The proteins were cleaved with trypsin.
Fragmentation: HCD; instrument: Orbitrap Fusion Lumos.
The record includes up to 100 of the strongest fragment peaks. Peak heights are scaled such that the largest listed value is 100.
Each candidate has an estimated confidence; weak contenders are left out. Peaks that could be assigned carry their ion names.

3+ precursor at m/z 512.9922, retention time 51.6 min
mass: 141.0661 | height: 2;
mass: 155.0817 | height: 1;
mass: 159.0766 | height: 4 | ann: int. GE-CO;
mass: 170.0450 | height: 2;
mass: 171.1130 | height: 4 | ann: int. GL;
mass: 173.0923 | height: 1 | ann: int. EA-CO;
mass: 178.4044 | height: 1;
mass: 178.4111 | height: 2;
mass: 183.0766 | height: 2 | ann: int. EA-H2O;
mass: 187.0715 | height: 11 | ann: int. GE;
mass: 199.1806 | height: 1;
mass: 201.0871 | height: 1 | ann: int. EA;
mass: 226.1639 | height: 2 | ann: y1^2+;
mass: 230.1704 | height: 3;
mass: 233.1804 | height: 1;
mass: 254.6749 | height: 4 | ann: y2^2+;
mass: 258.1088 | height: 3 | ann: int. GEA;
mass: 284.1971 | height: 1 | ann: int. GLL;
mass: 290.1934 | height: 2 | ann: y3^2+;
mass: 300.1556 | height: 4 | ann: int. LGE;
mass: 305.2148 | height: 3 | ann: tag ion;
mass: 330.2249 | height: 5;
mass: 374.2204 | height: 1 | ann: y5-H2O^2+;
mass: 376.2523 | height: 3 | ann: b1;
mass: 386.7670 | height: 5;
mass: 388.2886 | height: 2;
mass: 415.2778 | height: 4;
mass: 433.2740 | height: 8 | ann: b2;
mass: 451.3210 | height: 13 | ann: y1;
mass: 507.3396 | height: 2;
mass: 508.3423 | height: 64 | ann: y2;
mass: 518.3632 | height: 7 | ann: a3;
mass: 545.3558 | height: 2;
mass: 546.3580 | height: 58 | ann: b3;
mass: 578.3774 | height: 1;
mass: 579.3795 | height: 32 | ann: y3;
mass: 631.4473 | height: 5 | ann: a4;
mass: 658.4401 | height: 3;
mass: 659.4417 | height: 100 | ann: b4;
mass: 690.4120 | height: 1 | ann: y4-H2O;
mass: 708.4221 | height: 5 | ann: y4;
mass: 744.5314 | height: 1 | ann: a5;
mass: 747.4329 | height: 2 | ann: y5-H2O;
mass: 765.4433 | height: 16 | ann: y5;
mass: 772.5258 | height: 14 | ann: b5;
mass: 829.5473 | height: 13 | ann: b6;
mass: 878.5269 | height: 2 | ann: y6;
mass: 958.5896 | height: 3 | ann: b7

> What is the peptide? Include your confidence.
  [TMTpro]-AGLLLGEAGK[TMTpro] (0.99)

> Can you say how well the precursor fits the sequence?
Calculated m/z: 512.9917; error: +1.0 ppm.